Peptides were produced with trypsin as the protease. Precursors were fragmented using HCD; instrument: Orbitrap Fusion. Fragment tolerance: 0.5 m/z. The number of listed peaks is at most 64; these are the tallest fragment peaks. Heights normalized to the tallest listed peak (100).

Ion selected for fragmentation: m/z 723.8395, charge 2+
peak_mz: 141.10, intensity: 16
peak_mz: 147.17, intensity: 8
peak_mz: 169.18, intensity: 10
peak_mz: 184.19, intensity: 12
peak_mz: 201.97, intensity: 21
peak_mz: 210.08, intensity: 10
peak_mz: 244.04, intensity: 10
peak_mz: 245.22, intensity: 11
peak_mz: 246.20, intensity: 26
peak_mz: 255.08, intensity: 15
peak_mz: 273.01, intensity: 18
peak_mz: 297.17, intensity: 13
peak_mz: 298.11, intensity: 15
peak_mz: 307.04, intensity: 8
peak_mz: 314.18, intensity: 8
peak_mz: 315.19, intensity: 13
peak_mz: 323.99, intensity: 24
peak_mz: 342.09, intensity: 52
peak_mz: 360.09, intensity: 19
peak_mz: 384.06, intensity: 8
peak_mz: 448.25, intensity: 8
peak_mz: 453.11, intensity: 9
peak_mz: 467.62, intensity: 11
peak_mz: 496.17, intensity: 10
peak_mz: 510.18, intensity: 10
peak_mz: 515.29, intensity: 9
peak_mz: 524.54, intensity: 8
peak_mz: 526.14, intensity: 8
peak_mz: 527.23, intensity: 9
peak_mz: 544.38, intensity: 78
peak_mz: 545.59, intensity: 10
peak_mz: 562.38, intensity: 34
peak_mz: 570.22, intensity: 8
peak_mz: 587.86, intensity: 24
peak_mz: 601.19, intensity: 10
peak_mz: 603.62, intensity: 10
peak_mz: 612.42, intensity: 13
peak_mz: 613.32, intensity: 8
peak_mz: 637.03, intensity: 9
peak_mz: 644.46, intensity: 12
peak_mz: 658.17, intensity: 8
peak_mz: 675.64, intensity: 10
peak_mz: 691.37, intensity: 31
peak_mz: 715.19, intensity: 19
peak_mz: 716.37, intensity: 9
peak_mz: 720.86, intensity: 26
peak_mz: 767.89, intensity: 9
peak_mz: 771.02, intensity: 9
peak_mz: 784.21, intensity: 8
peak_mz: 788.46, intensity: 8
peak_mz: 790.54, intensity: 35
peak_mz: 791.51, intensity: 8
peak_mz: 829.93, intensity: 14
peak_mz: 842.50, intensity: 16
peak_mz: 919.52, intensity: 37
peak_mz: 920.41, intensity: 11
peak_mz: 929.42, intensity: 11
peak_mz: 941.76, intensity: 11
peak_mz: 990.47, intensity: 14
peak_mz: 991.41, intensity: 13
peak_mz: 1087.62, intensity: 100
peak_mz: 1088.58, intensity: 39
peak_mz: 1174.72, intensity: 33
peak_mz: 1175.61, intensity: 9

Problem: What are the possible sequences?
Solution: GGSASPAEVEGSGDVK [confident, 99%]

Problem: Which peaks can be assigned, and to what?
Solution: 147.17 [y1]; 246.20 [y2]; 562.38 [y6]; 691.37 [y7]; 790.54 [y8]; 919.52 [y9]; 990.47 [y10]; 1087.62 [y11]; 544.38 [y11++]; 1174.72 [y12]; 587.86 [y12++]; 201.97 [b3]; 273.01 [b4]; 360.09 [b5]; 184.19 [b3-H2O]; 255.08 [b4-H2O]; 342.09 [b5-H2O]; 510.18 [b7-H2O]; 245.22 [a4]; 715.19 [parent-H2O++]; 791.51 [y8 13C]; 920.41 [y9 13C]; 1088.58 [y11 13C]; 1175.61 [y12 13C]

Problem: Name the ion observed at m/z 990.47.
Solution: Peak at m/z 990.47, assigned y10: the last 10 residues (AEVEGSGDVK), charge 1+.